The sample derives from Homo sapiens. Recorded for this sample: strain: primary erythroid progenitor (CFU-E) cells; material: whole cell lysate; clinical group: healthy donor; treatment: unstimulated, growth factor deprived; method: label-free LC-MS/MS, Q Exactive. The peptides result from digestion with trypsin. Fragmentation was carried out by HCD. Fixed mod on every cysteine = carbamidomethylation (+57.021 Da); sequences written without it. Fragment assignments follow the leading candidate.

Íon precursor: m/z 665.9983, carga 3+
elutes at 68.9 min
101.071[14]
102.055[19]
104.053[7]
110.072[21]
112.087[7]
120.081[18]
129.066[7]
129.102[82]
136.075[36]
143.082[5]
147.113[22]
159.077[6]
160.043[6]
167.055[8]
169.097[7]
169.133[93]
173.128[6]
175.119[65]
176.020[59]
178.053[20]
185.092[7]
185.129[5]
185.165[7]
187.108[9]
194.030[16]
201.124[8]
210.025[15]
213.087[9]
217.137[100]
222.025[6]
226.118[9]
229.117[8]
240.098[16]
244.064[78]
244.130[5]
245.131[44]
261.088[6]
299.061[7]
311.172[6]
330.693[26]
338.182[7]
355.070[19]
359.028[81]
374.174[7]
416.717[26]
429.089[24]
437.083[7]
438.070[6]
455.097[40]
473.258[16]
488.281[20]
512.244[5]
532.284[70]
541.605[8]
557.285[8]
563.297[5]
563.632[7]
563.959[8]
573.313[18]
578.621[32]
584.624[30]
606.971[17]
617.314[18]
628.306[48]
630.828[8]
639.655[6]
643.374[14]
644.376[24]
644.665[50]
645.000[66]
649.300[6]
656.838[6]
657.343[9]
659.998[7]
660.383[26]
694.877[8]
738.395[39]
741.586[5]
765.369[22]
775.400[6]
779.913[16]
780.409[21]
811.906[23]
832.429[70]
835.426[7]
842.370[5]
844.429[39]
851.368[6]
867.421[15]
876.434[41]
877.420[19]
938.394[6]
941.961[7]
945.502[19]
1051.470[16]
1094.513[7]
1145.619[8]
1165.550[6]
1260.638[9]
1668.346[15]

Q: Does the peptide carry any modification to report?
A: Yep: oxidation on M4.

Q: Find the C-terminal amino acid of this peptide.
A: R (arginine).

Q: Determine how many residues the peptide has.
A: Its length is 18 residues.

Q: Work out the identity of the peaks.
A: {"imm Q": 101.071, "imm E": 102.055, "imm M": 104.053, "imm R-NH3": 112.087, "y1+": 175.119, "a2+": 217.137, "b2+": 245.131, "y6++": 330.693, "b3+": 374.174, "y8++": 416.717, "y9++": 473.258, "y5+": 532.284, "y11++": 573.313, "y16+++": 584.624, "y17+++": 628.306, "y12++": 630.828, "parent-CH4SO+++": 644.665, "parent-CH4SO+++ isotope": 645.000, "parent-H2O+++": 659.998, "y6+": 660.383, "y13++": 694.877, "y14++": 738.395, "y7+": 775.400, "y15-CH4SO++": 779.913, "y15-CH4SO++ isotope": 780.409, "y15++": 811.906, "y8+": 832.429, "y16-CH4SO++": 844.429, "b7+": 851.368, "b16-NH3++": 867.421, "y16++": 876.434, "b8+": 938.394, "y17++": 941.961, "y9+": 945.502, "b9+": 1051.470, "y11+": 1145.619, "y12+": 1260.638}

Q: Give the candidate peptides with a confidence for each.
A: LMEM[Oxidation]SKDSLLGDKGQTAR
Confidence in the match: 99%